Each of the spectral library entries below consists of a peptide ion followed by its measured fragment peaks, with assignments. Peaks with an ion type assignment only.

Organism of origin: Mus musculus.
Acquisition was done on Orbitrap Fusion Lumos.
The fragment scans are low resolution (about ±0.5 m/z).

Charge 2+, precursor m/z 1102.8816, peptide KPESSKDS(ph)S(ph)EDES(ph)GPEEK
	129.16 874 y1-H2O
	209.14 346 b2-NH3
	226.18 777 b2
	258.14 519 y2-H2O
	276.15 549 y2
	337.22 999 b3-H2O
	355.18 471 b3
	502.32 758 y4
	529.31 543 b5
	559.25 698 y5
	560.34 338 y5 M+1
	628.37 535 y6-H3PO4
	657.33 447 b6
	754.44 586 b7-H2O
	757.47 556 y7-H3PO4
	772.37 373 b7
	841.49 342 b8-H3PO4
	872.41 391 y8-H3PO4
Est. probability: 0.98